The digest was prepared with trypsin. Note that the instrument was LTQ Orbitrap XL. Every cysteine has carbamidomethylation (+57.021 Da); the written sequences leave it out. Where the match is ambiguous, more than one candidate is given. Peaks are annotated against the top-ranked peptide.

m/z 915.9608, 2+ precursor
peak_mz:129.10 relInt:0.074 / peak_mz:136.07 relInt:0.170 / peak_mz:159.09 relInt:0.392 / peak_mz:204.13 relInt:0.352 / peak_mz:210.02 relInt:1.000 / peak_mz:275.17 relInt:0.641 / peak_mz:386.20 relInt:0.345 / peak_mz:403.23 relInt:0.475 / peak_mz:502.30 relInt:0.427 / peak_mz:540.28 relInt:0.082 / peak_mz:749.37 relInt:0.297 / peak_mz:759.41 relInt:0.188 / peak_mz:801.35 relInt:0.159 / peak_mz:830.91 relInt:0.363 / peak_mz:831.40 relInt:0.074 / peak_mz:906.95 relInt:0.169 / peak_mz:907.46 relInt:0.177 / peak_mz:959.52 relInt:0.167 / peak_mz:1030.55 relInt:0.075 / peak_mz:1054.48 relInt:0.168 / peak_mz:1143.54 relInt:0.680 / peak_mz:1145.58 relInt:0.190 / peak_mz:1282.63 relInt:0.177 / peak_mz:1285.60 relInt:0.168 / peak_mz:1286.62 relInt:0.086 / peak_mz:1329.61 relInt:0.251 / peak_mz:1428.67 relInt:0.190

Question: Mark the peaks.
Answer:
mz,ion
204.13,y2 +GK
275.17,y3 +A
403.23,y4 +Q
502.30,y5 +V
759.41,y7 +AW
959.52,y9 +TV
1030.55,y10 +A
1145.58,y11 +D
1282.63,y12 +H
749.37,y15++ +SGA
830.91,y16++ +Y
801.35,b8
1143.54,b12
1329.61,b13 +W
1428.67,b14 +V
129.10,y1-H2O
386.20,y4-NH3
1054.48,b11-H2O
906.95,prec-H2O++
907.46,prec-NH3++
136.07,immonium Y
159.09,immonium W

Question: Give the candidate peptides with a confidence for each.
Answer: VAYSGAHDATVAWVQAGK, confident, 99%

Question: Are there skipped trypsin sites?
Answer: Zero missed sites.

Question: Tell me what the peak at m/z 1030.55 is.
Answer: m/z 1030.55 is assigned as y10, that is, the last 10 residues (ATVAWVQAGK), charge 1+.

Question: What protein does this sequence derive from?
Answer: Phosphonate transport system-binding protein (ptxB, Q88PM6), residues 166 to 183.

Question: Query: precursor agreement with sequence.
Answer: Theory gives m/z 915.9603; the error is then +0.5 ppm.